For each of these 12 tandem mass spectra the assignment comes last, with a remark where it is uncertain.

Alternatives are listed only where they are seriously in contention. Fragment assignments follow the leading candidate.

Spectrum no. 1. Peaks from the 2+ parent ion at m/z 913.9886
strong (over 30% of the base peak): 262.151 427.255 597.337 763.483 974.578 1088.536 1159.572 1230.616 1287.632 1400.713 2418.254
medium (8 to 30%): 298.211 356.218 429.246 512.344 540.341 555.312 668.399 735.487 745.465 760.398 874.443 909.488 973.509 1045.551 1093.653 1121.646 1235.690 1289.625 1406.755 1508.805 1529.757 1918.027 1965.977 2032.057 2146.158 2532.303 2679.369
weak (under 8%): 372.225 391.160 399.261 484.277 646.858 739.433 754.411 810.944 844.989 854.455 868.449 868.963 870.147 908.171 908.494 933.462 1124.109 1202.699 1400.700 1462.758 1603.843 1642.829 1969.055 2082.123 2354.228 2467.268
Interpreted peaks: b_3 = 298.21, int(LLE) = 356.22, y_4 = 372.23, a_4 = 399.26, b_4 = 427.26, y_5 = 429.25, a_5 = 512.34, b_5 = 540.34, y_7 = 597.34, b_7 = 668.40, b_8 = 739.43, y_8 = 760.40, b_9 = 854.46, y_9 = 874.44, y_10 = 973.51, y_11 = 1088.54, y_12 = 1159.57, y_14 = 1287.63, y_15 = 1400.71, y_16 = 1529.76, y_17 = 1642.83
Candidates, best first:
* ALLELGAADVNYPAGPAGK 99%
Formula: C82H131N21O26
Calculated mass: 1825.9574 Da
Precursor mass error: +2.9 ppm
Bond coverage: 12 of 18
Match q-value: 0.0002

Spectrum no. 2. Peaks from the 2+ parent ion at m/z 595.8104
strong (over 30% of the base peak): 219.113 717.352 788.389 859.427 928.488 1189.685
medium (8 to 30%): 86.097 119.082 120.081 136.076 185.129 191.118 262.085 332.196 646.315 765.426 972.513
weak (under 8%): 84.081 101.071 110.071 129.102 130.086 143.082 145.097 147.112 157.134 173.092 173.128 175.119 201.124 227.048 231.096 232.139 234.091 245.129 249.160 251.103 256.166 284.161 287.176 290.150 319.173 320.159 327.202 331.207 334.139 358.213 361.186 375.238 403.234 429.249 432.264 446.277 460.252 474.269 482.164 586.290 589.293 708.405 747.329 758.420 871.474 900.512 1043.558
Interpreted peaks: imm L/I = 86.10, imm F = 120.08, int(AA) = 143.08, int(AL-28) = 157.13, y_1 = 175.12, int(AL) = 185.13, a_2 = 191.12, b_2 = 219.11, y_2 = 232.14, int(ALA) = 256.17, int(ALAA) = 327.20, y_3 = 331.21, b_3 = 332.20, a_4 = 375.24, b_4 = 403.23, a_5 = 446.28, y_4 = 460.25, b_5 = 474.27, y_5 = 589.29, y_6 = 646.32, y_7 = 717.35, y_8 = 788.39, y_9 = 859.43, y_10 = 972.51, y_11 = 1043.56
Candidates, best first:
* FALAAAGEEVGR 99%
Formula: C52H83N15O17
Calculated mass: 1189.6091 Da
Precursor mass error: -2.4 ppm
Bond coverage: 11 of 11
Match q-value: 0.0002

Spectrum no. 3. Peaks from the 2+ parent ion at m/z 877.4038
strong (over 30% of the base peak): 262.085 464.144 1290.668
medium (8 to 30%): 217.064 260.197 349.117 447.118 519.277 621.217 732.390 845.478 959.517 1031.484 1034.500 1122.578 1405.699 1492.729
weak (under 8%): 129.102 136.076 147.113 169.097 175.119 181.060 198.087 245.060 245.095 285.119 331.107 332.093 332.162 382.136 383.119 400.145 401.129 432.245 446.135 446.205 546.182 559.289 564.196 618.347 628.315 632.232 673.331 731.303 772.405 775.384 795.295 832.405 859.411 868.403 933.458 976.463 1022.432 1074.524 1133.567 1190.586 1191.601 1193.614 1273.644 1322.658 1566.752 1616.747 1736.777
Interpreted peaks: y_1-18 = 129.10, imm Y = 136.08, y_1 = 147.11, int(PA) = 169.10, b_2-64 = 198.09, b_2-17 = 245.06, y_2 = 260.20, b_2 = 262.09, b_3-64 = 285.12, b_3-18 = 331.11, b_3-17 = 332.09, int(PAY) = 332.16, b_3 = 349.12, b_4-64 = 400.15, y_4 = 432.25, b_4-18 = 446.14, int(PAYN) = 446.21, b_4-17 = 447.12, b_4 = 464.14, y_5 = 519.28, int(PAYNI) = 559.29, y_6 = 618.35, b_6 = 632.23, int(PAYNIN) = 673.33, b_7-64 = 731.30, y_7 = 732.39, b_7 = 795.30, y_8 = 845.48, prec-18(2+) = 868.40, y_9 = 959.52, b_9 = 1022.43, y_10 = 1122.58, y_11 = 1193.61, y_12-17 = 1273.64, y_12 = 1290.67, y_13 = 1405.70, y_14 = 1492.73
Candidates, best first:
* M(ox)NSDPAYNINVSGDIK 99%
Formula: C73H116N20O28S
Calculated mass: 1752.7989 Da
Precursor mass error: -3.3 ppm
Bond coverage: 13 of 15
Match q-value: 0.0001

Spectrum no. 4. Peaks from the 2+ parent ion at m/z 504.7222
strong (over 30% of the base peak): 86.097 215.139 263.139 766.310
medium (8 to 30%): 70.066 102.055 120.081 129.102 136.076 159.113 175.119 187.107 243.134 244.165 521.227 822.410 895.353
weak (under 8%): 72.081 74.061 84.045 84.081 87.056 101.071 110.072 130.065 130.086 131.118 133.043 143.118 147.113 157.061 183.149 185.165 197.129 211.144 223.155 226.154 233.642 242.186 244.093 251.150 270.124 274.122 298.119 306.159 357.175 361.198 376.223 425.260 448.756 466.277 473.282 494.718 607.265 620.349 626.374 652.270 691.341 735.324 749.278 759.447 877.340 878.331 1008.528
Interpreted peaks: imm E-18 = 84.05, imm L/I = 86.10, imm N = 87.06, imm E = 102.06, imm C(cam) = 133.04, y_1 = 175.12, a_2 = 215.14, b_2 = 243.13, b_3 = 357.18, y_2 = 361.20, y_3 = 521.23, y_4 = 652.27, y_5-17 = 749.28, y_5 = 766.31, y_6-18 = 877.34, y_6-17 = 878.33, y_6 = 895.35
Candidates, best first:
* LENMC(cam)WR 99%
Formula: C42H65N13O12S2
Calculated mass: 1007.4317 Da
Precursor mass error: -1.8 ppm
Bond coverage: 6 of 6
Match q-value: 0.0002

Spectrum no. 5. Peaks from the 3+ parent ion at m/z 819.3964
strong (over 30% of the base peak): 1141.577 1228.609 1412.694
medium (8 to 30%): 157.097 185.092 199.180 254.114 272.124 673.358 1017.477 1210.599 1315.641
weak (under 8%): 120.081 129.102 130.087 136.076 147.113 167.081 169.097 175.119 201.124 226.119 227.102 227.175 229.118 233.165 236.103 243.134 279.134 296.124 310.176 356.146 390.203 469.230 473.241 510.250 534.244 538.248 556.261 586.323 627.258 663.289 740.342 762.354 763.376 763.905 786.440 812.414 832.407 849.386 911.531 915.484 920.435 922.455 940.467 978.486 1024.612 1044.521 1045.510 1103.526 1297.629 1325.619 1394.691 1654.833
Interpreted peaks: y_1 = 175.12, a_2 = 201.12, b_2 = 229.12, y_4 = 534.24, y_5 = 663.29, y_6 = 762.35, b_8 = 812.41, y_7 = 849.39, y_9 = 1017.48
Candidates, best first:
* EVEGIGQVVALDNDPASVEAC(cam)QR 90%
Formula: C101H166N30O39S
Calculated mass: 2455.1649 Da
Precursor mass error: +1.0 ppm
Bond coverage: 8 of 22
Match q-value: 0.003

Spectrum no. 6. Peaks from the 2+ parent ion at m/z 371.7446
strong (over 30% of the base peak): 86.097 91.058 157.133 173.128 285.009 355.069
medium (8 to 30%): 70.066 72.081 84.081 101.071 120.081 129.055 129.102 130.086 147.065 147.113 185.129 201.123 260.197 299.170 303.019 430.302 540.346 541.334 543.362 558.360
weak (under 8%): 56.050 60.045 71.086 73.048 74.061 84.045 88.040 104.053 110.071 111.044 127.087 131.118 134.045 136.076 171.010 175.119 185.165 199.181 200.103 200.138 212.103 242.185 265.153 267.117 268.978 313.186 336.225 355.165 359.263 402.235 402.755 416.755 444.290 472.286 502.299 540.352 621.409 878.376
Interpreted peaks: imm V = 72.08, imm Q-17 = 84.05, imm K-17 = 84.08, imm L/I = 86.10, imm Q = 101.07, y_1-18 = 129.10, y_1-17 = 130.09, y_1 = 147.11, a_2 = 157.13, b_2 = 185.13, y_2-18 = 242.19, y_2 = 260.20, int(QAV) = 299.17, b_3 = 313.19, y_6(2+) = 336.23, y_3 = 359.26, y_4 = 430.30, y_5-17 = 541.33, y_5 = 558.36
Candidates, best first:
* AIQAVLK 99%
Formula: C34H63N9O9
Calculated mass: 741.4749 Da
Precursor mass error: -0.3 ppm
Bond coverage: 6 of 6
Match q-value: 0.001

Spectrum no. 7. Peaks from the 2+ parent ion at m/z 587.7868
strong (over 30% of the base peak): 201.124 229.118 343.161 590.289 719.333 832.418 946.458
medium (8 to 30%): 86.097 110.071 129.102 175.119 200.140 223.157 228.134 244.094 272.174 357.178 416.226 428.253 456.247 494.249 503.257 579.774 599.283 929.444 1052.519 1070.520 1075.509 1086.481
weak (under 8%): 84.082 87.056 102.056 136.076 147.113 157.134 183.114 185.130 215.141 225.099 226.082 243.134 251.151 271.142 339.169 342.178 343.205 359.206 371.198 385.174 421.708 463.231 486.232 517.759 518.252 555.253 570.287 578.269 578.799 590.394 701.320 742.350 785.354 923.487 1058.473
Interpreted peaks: imm L/I = 86.10, imm N = 87.06, imm E = 102.06, y_1 = 175.12, int(NL-28) = 200.14, a_2 = 201.12, int(LE-28) = 215.14, int(EN-18) = 226.08, int(NL) = 228.13, b_2 = 229.12, int(LE) = 243.13, int(EN) = 244.09, int(ENL-18) = 339.17, y_3-17 = 342.18, b_3 = 343.16, int(ENL) = 357.18, y_3 = 359.21, y_4 = 416.23, a_4 = 428.25, b_4 = 456.25, y_5-17 = 486.23, y_5 = 503.26, y_6 = 590.29, y_7-18 = 701.32, y_7 = 719.33, y_8 = 832.42, y_9 = 946.46, y_10-17 = 1058.47, y_10 = 1075.51
Candidates, best first:
* VENLESSGPSR 99%
Formula: C47H79N15O20
Calculated mass: 1173.5626 Da
Precursor mass error: -3.0 ppm
Bond coverage: 9 of 10
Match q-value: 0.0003

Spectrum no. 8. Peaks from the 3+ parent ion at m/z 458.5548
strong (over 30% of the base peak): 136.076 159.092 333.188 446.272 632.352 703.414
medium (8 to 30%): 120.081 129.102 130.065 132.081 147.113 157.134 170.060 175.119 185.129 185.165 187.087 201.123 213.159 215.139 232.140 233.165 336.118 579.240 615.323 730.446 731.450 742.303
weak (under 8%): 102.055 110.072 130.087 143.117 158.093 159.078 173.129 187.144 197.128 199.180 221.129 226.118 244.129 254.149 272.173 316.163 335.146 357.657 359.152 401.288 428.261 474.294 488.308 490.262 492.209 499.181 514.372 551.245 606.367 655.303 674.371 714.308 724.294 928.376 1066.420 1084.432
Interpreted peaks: imm Y = 136.08, y_1-17 = 158.09, int(TG) = 159.08, imm W = 159.09, y_1 = 175.12, int(LT-28) = 187.14, int(LT-18) = 197.13, int(LT) = 215.14, b_2-18 = 226.12, y_2 = 232.14, b_2 = 244.13, y_3-17 = 316.16, y_3 = 333.19, int(DGY) = 336.12, b_3 = 359.15, y_4-18 = 428.26, y_4 = 446.27, int(DGYY) = 499.18, a_5 = 551.25, b_5 = 579.24, y_5-17 = 615.32, y_5 = 632.35, a_6 = 714.31, b_6-18 = 724.29, b_6 = 742.30, b_7 = 928.38
Candidates, best first:
* DKDGYYWLTGR 98%
Formula: C63H88N16O19
Calculated mass: 1372.6412 Da
Precursor mass error: +1.0 ppm
Bond coverage: 8 of 10
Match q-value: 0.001

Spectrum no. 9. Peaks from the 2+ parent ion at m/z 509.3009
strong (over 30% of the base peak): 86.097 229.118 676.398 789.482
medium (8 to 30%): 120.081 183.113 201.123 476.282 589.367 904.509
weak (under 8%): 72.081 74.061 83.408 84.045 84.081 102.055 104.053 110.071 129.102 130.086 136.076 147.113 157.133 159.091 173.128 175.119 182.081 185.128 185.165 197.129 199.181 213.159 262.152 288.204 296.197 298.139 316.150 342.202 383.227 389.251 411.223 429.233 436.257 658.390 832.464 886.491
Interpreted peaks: imm T = 74.06, imm L/I = 86.10, y_1 = 175.12, a_2 = 201.12, b_2 = 229.12, y_2 = 288.20, int(DLS-18) = 298.14, int(DLS) = 316.15, b_3 = 342.20, y_3 = 389.25, b_4-18 = 411.22, b_4 = 429.23, y_4 = 476.28, y_5 = 589.37, y_6-18 = 658.39, y_6 = 676.40, y_7 = 789.48, y_8-18 = 886.49, y_8 = 904.51
Candidates, best first:
* LDLSLSTLR 99%
Formula: C44H80N12O15
Calculated mass: 1016.5866 Da
Precursor mass error: +0.6 ppm
Bond coverage: 8 of 8
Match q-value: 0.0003

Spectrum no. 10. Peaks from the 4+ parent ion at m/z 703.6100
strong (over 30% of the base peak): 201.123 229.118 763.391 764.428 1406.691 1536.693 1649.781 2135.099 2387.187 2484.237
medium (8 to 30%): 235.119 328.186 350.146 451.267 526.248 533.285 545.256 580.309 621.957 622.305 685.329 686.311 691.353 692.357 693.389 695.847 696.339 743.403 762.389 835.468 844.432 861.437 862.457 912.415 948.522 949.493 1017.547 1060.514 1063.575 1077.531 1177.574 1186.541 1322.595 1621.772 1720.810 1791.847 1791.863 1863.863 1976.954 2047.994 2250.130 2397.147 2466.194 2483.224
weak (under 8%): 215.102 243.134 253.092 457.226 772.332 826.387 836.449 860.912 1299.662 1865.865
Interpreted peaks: a_2 = 201.12, int(VD) = 215.10, b_2 = 229.12, int(PH) = 235.12, int(LE) = 243.13, int(HD) = 253.09, b_3 = 328.19, int(PHD) = 350.15, y_3 = 451.27, y_4 = 580.31, b_17(3+) = 621.96, y_5 = 693.39, y_6 = 764.43, y_7 = 835.47, y_9 = 1063.58, b_15 = 1649.78, b_17 = 1863.86, b_18 = 1976.95, b_19 = 2047.99, y_19 = 2135.10, y_20 = 2250.13, y_21 = 2387.19, y_22 = 2484.24
Candidates, best first:
* DIVPHDPNGQARPDHVDLAALEIYR 99%
Formula: C123H191N37O39
Calculated mass: 2810.4100 Da
Precursor mass error: +0.3 ppm
Bond coverage: 13 of 24
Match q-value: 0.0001

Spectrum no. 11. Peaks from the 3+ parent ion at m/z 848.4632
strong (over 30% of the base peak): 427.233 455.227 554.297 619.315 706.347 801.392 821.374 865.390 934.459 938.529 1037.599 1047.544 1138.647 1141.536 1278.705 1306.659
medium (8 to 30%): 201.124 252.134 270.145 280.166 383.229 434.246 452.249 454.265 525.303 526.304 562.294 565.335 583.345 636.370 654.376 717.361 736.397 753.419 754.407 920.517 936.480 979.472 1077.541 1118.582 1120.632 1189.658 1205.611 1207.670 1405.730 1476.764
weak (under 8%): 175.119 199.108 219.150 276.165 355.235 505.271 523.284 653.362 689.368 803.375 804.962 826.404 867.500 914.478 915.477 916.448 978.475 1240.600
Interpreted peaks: y_1 = 175.12, int(PT) = 199.11, b_2 = 201.12, int(PTA-18) = 252.13, int(PTA) = 270.15, y_2 = 276.17, b_3-18 = 280.17, int(IPTA) = 383.23, b_5-18 = 452.25, int(PTAIA) = 454.27, y_4 = 505.27, int(PTAIAA) = 525.30, y_5 = 562.29, b_6-18 = 565.34, b_6 = 583.35, y_6 = 619.32, b_7-18 = 636.37, b_7 = 654.38, y_7 = 706.35, y_8 = 821.37, y_9-18 = 916.45, y_9 = 934.46, y_10 = 1047.54, y_11 = 1118.58, b_13-18 = 1120.63, b_13 = 1138.65, y_12 = 1205.61, y_13 = 1306.66, y_14 = 1405.73, y_15 = 1476.76
Candidates, best first:
* SIPTAIAAGATLAVTSALIDSGGQTTR 99%
Formula: C108H187N31O39
Calculated mass: 2542.3602 Da
Precursor mass error: +3.0 ppm
Bond coverage: 17 of 26
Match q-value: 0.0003

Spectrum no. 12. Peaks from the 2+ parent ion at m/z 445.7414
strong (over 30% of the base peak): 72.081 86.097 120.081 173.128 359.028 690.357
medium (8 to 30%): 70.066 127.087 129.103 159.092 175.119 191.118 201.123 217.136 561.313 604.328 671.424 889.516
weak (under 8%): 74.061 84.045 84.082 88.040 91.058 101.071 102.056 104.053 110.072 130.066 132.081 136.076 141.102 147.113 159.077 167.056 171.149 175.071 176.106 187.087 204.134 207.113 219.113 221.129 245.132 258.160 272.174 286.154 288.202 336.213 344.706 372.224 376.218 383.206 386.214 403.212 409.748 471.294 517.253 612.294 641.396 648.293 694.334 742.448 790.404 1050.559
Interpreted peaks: imm V = 72.08, a_1 = 74.06, imm E-18 = 84.05, imm L/I = 86.10, imm E = 102.06, imm W = 159.09, a_2 = 173.13, y_1 = 175.12, b_2 = 201.12, y_2 = 288.20, y_6-18(2+) = 386.21, y_4 = 561.31, y_5 = 690.36
Candidates, best first:
* TVESWLR 70%
* TVEIWSR 25%
More than one sequence is compatible with the scan.

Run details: The sample comes from Arabidopsis thaliana. Digested with trypsin. Note that the instrument was Q Exactive HF. Where isotope peaks gave a fragment's charge, it was converted to its singly charged m/z.